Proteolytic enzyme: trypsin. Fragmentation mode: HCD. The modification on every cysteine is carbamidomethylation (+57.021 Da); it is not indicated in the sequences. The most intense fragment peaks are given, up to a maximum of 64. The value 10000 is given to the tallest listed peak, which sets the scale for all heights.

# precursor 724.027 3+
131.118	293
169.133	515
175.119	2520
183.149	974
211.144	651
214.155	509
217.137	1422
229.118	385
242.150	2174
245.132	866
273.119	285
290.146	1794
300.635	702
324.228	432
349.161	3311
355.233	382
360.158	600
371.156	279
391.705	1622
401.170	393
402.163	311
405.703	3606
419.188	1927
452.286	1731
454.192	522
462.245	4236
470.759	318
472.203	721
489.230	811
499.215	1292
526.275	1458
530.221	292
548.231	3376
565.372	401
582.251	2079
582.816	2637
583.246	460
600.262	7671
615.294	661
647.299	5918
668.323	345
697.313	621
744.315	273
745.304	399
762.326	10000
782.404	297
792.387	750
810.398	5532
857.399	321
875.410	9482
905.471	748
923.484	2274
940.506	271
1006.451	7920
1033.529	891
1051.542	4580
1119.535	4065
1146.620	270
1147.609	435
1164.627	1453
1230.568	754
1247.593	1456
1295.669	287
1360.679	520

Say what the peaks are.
{"y1": 175.119, "y2": 290.146, "y3": 419.188, "y4": 548.231, "y5": 647.299, "y6": 762.326, "y7": 875.410, "y8": 1006.451, "y9": 1119.535, "y10": 1247.593, "y11": 1360.679, "b4": 401.170, "b5": 472.203, "b6": 600.262, "b7": 697.313, "b8": 810.398, "b9": 923.484, "b10": 1051.542, "b11": 1164.627, "b12": 1295.669, "y2-NH3": 273.119, "y3-NH3": 402.163, "y4-H2O": 530.221, "y6-H2O": 744.315, "y6-NH3": 745.304, "y7-H2O": 857.399, "y10-NH3": 1230.568, "y10-H2O²⁺": 615.294, "b5-H2O": 454.192, "b6-H2O": 582.251, "b8-H2O": 792.387, "b9-H2O": 905.471, "b10-H2O": 1033.529, "b11-H2O": 1146.620, "b11-NH3": 1147.609, "a8": 782.404, "internal-PL-CO": 183.149, "internal-PL": 211.144, "internal-LQ-CO": 214.155, "internal-LM-CO": 217.137, "internal-LD": 229.118, "internal-LQ": 242.150, "internal-LM": 245.132, "internal-PLL": 324.228, "internal-LLQ": 355.233, "internal-MLD": 360.158, "internal-PDSA": 371.156, "internal-QPLL": 452.286, "internal-PDSAQ": 499.215, "internal-PLLQL": 565.372}

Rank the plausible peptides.
TPDSAQPLLQLMLDVEEDR
Confidence: 0.95

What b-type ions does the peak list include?
b4, b5, b6, b7, b8, b9, b10, b11 and b12.

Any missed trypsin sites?
None.

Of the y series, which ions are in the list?
y1, y2, y3, y4, y5, y6, y7, y8, y9, y10 and y11.